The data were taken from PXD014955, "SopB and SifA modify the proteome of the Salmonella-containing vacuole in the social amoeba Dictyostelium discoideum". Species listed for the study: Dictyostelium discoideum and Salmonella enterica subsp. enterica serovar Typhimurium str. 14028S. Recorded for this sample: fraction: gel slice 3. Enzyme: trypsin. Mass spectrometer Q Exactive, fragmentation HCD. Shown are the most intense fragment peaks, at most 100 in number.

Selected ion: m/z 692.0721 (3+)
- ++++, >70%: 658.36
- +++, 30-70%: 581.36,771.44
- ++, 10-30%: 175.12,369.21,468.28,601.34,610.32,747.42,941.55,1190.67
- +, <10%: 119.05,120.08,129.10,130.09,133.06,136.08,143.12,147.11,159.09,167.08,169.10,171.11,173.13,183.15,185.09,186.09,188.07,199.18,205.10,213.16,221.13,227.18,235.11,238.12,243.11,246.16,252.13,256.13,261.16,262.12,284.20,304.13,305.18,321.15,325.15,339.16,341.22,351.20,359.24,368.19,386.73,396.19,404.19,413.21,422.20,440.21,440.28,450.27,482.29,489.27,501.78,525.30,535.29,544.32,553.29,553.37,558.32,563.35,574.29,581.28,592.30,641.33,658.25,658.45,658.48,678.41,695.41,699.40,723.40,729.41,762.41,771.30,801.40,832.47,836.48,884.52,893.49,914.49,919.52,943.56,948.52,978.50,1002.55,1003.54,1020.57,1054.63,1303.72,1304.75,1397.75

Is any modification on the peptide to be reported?
No, there is none to report.

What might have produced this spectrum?
PSALVLPPGSTIGILGGGQLAR
Confidence: high, 99%

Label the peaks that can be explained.
658.36 y7
771.44 y8
581.36 b6
941.55 y10
601.34 y6
468.28 b5
369.21 b4
747.42 y16^2+
1190.67 b13
175.12 y1
256.13 b3
553.37 a6
544.32 y5
341.22 a4
1020.57 b11
884.52 y9
246.16 y2
1002.55 b11-H2O
238.12 b3-H2O
143.12 internal IG-CO
440.28 a5
440.21 internal PPGST
563.35 b6-H2O
450.27 b5-H2O
252.13 internal PPG
171.11 internal IG
553.29 internal PPGSTI
199.18 internal IL-CO
339.16 internal PPGS
678.41 b7
284.20 internal ALV
185.09 b2
359.24 y3
1054.63 y11
351.20 b4-H2O
641.33 y7-NH3
243.11 internal GGQ
186.09 internal GQ
227.18 internal IL
213.16 internal LV
167.08 b2-H2O
919.52 b10

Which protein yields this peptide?
Bifunctional purine synthesis protein purC/E (purC/E, Q54QE4, Dictyostelium discoideum), residues 621 to 642.

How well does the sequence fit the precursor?
Calculation gives m/z 692.0722, hence an error of -0.1 ppm.